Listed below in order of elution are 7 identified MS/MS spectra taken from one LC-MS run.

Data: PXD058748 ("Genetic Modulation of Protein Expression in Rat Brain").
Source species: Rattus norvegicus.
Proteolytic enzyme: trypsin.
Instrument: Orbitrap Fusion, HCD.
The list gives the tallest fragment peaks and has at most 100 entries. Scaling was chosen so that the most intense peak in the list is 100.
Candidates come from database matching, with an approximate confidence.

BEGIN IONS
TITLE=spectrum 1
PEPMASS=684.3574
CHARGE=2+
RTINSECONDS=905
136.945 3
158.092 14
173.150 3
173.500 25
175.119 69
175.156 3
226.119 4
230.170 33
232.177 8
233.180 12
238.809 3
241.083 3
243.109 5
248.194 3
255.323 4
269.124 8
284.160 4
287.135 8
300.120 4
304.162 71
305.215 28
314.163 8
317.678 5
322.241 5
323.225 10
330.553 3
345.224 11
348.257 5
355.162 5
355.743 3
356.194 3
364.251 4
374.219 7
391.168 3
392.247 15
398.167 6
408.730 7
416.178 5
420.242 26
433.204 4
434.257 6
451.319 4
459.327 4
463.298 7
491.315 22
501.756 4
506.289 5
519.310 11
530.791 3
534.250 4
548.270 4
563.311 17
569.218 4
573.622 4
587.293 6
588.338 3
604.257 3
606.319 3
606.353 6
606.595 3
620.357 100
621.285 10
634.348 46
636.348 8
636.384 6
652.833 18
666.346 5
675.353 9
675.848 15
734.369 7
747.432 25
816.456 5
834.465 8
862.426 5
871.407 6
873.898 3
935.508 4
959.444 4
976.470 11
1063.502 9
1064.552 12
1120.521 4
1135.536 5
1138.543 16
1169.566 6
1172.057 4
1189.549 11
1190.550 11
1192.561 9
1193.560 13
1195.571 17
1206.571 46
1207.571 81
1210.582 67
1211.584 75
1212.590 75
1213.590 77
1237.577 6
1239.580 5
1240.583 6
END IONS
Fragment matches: 175.119 y(1); 304.162 y(2); 433.204 y(3); 534.250 y(4); 621.285 y(5); 734.369 y(6); 862.426 y(8); 976.470 y(9); 392.247 b(1); 506.289 b(2); 563.311 b(3); 634.348 b(4); 747.432 b(5); 834.465 b(6); 935.508 b(7); 1064.552 b(8); 158.092 y(1)-NH3; 287.135 y(2)-NH3; 416.178 y(3)-NH3; 604.257 y(5)-NH3; 959.444 y(9)-NH3; 816.456 b(6)-H2O; 364.251 a(1); 606.353 a(4); 675.353 p-H2O^2; 675.848 p-NH3^2; 243.109 internal NGA; 356.194 internal NGAL; 305.215 tag ion
Proposed peptide: [TMTpro]-SNGALSTEER
Confidence: very strong

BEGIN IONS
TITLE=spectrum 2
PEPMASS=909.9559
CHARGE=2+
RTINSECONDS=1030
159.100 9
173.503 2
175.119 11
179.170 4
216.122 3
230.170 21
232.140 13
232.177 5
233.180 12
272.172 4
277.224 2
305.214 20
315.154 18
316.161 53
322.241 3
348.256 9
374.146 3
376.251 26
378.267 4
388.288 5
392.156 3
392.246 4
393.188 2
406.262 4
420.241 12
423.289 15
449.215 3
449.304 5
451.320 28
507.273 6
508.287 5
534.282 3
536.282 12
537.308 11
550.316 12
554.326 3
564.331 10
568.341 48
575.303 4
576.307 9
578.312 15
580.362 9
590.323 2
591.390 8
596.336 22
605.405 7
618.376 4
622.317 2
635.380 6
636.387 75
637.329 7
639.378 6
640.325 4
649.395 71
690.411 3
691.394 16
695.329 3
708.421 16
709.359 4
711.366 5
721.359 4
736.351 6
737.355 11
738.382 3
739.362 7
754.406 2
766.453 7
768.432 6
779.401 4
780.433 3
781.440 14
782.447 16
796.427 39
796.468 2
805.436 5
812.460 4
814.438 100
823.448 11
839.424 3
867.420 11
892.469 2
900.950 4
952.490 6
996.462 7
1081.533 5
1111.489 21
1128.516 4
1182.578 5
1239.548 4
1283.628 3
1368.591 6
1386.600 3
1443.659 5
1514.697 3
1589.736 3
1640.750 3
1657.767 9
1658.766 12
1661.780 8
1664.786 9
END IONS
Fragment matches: 451.320 y(1); 580.362 y(2); 708.421 y(3); 823.448 y(4); 952.490 y(5); 1081.533 y(6); 1182.578 y(7); 1283.628 y(8); 1443.659 y(9); 376.251 b(1); 536.282 b(2); 637.329 b(3); 738.382 b(4); 867.420 b(5); 996.462 b(6); 1111.489 b(7); 1239.548 b(8); 1368.591 b(9); 690.411 y(3)-H2O; 691.394 y(3)-NH3; 805.436 y(4)-H2O; 348.256 a(1); 508.287 a(2); 839.424 a(5); 900.950 p-H2O^2; 305.214 tag ion
Proposed peptide: [TMTpro]-AC[Carbamidomethyl]TTEEDQEK[TMTpro]
Confidence: very strong

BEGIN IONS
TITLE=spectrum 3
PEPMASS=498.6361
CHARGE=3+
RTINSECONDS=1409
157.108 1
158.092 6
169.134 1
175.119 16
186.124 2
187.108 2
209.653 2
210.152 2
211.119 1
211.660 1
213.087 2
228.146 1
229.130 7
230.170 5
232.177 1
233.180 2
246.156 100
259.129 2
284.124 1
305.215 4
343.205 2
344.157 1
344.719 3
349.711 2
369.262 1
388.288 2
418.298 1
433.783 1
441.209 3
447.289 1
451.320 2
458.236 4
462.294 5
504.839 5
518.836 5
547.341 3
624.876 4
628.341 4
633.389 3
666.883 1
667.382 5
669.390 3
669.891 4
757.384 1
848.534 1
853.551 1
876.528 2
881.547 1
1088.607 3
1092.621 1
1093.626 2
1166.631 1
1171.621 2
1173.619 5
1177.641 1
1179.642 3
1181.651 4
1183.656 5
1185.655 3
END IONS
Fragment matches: 175.119 y(1); 246.156 y(2); 458.236 y(4); 628.341 y(6); 757.384 y(7); 369.262 b(1)^2; 433.783 b(2)^2; 462.294 b(3)^2; 518.836 b(4)^2; 624.876 b(6)^2; 157.108 y(1)-H2O; 158.092 y(1)-NH3; 228.146 y(2)-H2O; 229.130 y(2)-NH3; 344.157 y(3)-NH3; 441.209 y(4)-NH3; 213.087 internal PD; 284.124 internal PDA; 305.215 tag ion
Proposed peptide: [TMTpro]-K[TMTpro]EGIPDAR
Confidence: very strong

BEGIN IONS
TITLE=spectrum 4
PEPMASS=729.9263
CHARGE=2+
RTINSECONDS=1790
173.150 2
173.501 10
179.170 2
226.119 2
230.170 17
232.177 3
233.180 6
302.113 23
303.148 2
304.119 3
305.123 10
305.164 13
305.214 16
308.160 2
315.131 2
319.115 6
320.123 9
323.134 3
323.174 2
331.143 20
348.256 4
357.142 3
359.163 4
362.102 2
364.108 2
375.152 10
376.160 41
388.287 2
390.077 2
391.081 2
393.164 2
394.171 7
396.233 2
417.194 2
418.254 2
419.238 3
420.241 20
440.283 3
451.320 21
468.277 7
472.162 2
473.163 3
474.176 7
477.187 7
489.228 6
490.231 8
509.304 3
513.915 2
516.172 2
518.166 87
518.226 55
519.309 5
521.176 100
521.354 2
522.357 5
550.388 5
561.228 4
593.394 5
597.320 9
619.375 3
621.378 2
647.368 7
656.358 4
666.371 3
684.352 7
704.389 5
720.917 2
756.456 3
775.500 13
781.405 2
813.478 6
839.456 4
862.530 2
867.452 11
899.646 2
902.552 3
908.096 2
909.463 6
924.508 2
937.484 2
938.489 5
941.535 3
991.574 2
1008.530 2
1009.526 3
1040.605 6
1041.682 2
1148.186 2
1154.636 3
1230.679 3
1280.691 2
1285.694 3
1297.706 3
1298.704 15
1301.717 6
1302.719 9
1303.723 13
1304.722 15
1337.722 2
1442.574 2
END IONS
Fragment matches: 451.320 y(1); 550.388 y(2); 775.500 y(4); 862.530 y(5); 991.574 y(6); 468.277 b(1); 597.320 b(2); 684.352 b(3); 781.405 b(4); 909.463 b(5); 1008.530 b(6); 440.283 a(1); 656.358 a(3); 720.917 p-H2O^2; 305.214 tag ion; 1009.526 b(6) iso1
Proposed peptide: [TMTpro]-YESPQVK[TMTpro]
Confidence: strong

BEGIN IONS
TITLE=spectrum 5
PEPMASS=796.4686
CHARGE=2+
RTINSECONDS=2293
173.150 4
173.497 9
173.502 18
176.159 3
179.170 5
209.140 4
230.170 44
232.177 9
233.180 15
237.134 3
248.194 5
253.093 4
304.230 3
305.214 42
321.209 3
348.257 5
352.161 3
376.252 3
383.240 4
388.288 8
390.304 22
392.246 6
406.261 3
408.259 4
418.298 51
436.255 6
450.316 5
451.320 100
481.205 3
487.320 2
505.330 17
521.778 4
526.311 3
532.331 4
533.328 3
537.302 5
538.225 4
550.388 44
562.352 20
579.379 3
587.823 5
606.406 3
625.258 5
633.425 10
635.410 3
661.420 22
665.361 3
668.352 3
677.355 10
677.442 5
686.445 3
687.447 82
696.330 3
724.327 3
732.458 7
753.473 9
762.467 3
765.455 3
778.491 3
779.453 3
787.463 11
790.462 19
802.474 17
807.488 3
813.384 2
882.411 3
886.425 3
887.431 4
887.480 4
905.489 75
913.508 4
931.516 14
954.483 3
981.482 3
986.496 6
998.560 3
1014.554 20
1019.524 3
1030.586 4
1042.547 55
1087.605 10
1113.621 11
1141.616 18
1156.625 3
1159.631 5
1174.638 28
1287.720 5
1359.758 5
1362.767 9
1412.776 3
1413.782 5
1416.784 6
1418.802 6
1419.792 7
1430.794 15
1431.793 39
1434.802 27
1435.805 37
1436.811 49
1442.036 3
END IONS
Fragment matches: 451.320 y(1); 550.388 y(2); 687.447 y(3); 802.474 y(4); 931.516 y(5); 1030.586 y(6); 1087.605 y(7); 1174.638 y(8); 587.823 y(8)^2; 418.298 b(1); 505.330 b(2); 562.352 b(3); 661.420 b(4); 790.462 b(5); 905.489 b(6); 1042.547 b(7); 521.778 b(7)^2; 1141.616 b(8); 913.508 y(5)-H2O; 1156.625 y(8)-H2O; 487.320 b(2)-H2O; 887.480 b(6)-H2O; 390.304 a(1); 633.425 a(4); 762.467 a(5); 1014.554 a(7); 1113.621 a(8); 787.463 p-H2O^2; 209.140 internal HV-CO; 237.134 internal HV; 253.093 internal DH; 352.161 internal DHV; 481.205 internal VEDH; 305.214 tag ion
Proposed peptide: [TMTpro]-LSGVEDHVK[TMTpro]
Confidence: very strong

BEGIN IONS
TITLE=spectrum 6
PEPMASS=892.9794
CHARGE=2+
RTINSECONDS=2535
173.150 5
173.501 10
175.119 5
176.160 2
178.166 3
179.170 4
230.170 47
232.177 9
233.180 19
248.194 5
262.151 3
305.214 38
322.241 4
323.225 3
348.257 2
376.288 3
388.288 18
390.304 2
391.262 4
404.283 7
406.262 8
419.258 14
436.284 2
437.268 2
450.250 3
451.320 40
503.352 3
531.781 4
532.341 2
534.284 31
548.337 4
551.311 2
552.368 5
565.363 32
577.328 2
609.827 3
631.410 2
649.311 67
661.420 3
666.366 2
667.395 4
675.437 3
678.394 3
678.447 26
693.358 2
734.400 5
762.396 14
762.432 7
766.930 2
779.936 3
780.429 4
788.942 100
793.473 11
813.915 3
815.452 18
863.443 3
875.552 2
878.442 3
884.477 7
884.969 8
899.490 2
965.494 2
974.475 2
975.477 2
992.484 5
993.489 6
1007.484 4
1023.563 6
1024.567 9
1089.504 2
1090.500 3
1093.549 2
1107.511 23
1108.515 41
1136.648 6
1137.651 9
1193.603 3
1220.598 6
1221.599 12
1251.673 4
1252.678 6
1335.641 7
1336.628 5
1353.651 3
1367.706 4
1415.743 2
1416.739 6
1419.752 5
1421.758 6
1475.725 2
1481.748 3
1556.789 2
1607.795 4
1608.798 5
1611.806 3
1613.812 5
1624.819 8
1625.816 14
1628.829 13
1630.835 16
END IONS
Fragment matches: 451.320 y(1); 565.363 y(2); 678.447 y(3); 793.473 y(4); 1023.563 y(6); 1136.648 y(7); 1251.673 y(8); 419.258 b(1); 534.284 b(2); 649.311 b(3); 762.396 b(4); 992.484 b(6); 1107.511 b(7); 1220.598 b(8); 548.337 y(2)-NH3; 661.420 y(3)-NH3; 974.475 b(6)-H2O; 1089.504 b(7)-H2O; 391.262 a(1); 734.400 a(4); 305.214 tag ion; 975.477 b(6)-H2O iso1; 993.489 b(6) iso1
Proposed peptide: [TMTpro]-NDDIETDINK[TMTpro]
Confidence: very strong

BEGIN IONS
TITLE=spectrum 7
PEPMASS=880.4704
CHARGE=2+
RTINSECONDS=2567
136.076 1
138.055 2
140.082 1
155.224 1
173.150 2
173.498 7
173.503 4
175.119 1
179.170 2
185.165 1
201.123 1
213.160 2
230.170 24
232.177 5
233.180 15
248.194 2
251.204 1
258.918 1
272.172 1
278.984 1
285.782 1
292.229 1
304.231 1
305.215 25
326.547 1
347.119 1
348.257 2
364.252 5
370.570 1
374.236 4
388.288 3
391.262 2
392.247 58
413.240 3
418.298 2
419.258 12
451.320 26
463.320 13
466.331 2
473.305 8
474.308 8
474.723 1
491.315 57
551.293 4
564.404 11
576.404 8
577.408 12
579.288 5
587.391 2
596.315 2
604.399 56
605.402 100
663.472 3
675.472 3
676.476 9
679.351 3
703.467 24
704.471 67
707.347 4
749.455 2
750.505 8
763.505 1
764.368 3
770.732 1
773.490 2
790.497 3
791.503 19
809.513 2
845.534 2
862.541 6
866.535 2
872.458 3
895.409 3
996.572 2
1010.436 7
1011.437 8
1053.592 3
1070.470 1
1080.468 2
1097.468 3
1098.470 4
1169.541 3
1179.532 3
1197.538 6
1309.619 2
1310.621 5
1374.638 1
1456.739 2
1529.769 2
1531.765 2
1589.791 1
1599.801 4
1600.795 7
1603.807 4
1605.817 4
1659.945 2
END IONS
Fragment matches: 451.320 y(1); 564.404 y(2); 663.472 y(3); 750.505 y(4); 996.572 y(6); 1053.592 y(7); 419.258 b(1); 579.288 b(2); 707.347 b(3); 764.368 b(4); 895.409 b(5); 1010.436 b(6); 1097.468 b(7); 1309.619 b(9); 391.262 a(1); 551.293 a(2); 679.351 a(3); 305.215 tag ion; 1011.437 b(6) iso1; 1098.470 b(7) iso1
Proposed peptide: [TMTpro]-NC[Carbamidomethyl]QGMDSVIK[TMTpro]
Confidence: strong